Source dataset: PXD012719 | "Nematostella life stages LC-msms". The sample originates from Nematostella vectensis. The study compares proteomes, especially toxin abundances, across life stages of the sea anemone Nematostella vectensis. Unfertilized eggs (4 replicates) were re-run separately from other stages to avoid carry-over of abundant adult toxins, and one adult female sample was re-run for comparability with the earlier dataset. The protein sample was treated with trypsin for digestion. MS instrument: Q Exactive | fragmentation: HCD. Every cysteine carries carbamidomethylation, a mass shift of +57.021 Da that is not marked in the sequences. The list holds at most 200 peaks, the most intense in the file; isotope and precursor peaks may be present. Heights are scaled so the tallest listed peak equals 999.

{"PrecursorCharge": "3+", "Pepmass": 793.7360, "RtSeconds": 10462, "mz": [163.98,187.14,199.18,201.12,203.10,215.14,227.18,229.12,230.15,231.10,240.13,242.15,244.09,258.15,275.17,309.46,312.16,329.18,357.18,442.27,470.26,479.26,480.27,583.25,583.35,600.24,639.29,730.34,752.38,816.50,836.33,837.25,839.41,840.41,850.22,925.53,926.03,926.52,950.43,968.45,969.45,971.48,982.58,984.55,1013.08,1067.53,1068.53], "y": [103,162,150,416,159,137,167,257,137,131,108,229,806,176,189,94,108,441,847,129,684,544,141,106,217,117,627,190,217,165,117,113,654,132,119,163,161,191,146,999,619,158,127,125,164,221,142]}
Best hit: GADLIIQMEIDLVESLCGFQK
Certainty: 99%
PTMs: only the fixed ones
Molecular formula: C104H171N25O34S2
Monoisotopic mass: 2378.1862 Da
Mass error: +0.0 ppm
Bond coverage: 12 of 20
Neutral mass: 2378.186 Da
Order taken from the database: G1-D3, Q7-E9, I10-L12, G18-F19, Q20-K21
Peak annotations: {"275.17": "y2", "479.26": "y4", "240.13": "y4 2+", "639.29": "y5", "752.38": "y6", "839.41": "y7", "968.45": "y8", "1067.53": "y9", "244.09": "b3", "357.18": "b4", "470.26": "b5", "583.35": "b6", "971.48": "b9", "258.15": "y2-NH3", "950.43": "y8-H2O", "329.18": "a4", "442.27": "a5", "199.18": "internal LI-CO", "201.12": "internal SL", "227.18": "internal LI", "229.12": "internal DL", "242.15": "internal IQ", "480.27": "y4 M+1", "840.41": "y7 M+1", "969.45": "y8 M+1", "1068.53": "y9 M+1"}